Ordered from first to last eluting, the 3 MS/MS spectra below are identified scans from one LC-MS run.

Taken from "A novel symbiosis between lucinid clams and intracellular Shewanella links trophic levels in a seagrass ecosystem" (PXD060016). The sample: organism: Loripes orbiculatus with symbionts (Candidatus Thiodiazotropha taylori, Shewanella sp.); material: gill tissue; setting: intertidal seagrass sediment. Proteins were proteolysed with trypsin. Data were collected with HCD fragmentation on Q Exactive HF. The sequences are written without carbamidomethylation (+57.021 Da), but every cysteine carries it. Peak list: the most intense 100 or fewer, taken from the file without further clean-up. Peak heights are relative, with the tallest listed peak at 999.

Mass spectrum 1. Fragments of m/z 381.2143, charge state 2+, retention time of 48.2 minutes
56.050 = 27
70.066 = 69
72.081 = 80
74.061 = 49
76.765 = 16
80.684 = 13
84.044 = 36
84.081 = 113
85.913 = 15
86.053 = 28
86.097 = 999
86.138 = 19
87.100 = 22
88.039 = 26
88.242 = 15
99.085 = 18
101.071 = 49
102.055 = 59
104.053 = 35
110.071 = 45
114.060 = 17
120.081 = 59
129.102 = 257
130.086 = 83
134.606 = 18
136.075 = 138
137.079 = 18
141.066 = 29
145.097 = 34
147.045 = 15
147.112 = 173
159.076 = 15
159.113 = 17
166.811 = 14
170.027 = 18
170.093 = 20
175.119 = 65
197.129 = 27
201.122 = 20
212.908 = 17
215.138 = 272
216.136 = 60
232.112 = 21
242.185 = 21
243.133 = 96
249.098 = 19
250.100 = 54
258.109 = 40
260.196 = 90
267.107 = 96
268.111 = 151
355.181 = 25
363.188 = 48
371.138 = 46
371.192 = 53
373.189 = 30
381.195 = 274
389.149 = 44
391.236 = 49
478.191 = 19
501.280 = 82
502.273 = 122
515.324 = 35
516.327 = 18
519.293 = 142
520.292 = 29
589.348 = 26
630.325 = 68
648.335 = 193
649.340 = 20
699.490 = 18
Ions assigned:
  147.11 y1
  260.20 y2
  391.24 y3
  519.29 y5
  648.34 y6
  243.13 b2
  371.19 b4
  129.10 y1-H2O
  130.09 y1-NH3
  242.19 y2-H2O
  502.27 y5-NH3
  630.33 y6-H2O
  215.14 a2
  258.11 internal EAG
  373.19 internal AGML
  389.15 internal EAGM
  84.04 immonium E-H2O
  84.08 immonium K-NH3
  86.10 immonium L/I
  102.06 immonium E
  104.05 immonium M
  87.10 immonium L/I 13C
  520.29 y5 13C
  649.34 y6 13C
Possible sequences: {"IEAGMLK": 0.85}
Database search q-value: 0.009 | Observed mass: 760.414 Da

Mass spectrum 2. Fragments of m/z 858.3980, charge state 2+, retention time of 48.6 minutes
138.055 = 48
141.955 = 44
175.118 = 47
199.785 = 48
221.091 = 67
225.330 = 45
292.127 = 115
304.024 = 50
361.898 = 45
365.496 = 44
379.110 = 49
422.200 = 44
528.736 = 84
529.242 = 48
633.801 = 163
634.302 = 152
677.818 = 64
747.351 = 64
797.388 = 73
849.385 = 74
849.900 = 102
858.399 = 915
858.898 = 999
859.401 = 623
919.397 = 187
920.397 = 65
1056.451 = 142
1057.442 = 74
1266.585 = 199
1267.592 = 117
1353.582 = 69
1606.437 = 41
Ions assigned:
  175.12 y1
  747.35 y6
  919.40 y8
  1056.45 y9
  528.74 y9++
  1266.59 y11
  633.80 y11++
  221.09 b2
  292.13 b3
  797.39 b8
  849.39 precursor-H2O++
  858.40 precursor++
  529.24 y9++ 13C
  634.30 y11++ 13C
  858.90 precursor++ 13C
  859.40 precursor++ 13C2
  920.40 y8 13C
  1267.59 y11 13C
Possible sequences: {"GYAASPLHGDMNQQAR": 0.90}
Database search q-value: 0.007 | Observed mass: 1714.781 Da

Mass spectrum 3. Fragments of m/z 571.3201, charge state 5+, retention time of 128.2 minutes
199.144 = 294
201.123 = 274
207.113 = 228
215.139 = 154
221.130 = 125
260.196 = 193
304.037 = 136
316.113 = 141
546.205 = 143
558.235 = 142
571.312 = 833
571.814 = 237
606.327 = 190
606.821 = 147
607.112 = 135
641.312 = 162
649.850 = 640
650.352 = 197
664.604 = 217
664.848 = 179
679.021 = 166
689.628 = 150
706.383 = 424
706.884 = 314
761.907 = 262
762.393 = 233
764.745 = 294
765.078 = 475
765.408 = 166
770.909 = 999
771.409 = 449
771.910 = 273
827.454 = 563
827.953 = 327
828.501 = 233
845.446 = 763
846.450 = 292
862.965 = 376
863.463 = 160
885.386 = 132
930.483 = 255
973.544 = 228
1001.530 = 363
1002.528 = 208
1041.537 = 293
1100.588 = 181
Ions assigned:
  260.20 y2
  845.45 y7
  973.54 y8
  606.33 y10++
  649.85 y11++
  706.38 y12++
  770.91 y13++
  827.45 y14++
  862.97 y15++
  1041.54 y18++
  764.75 y20+++
  199.14 b2
  761.91 y13-H2O++
  762.39 y13-NH3++
  571.31 precursor^5
  201.12 internal LS
  316.11 internal DEA
  650.35 y11++ 13C
  706.88 y12++ 13C
  765.08 y20+++ 13C
  765.41 y20+++ 13C2
  771.41 y13++ 13C
  771.91 y13++ 13C2
  827.95 y14++ 13C
  846.45 y7 13C
  863.46 y15++ 13C
Possible sequences: {"VVAYKPLLDEAIELSTHKPQSCIIK": 0.99}
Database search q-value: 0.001 | Observed mass: 2851.564 Da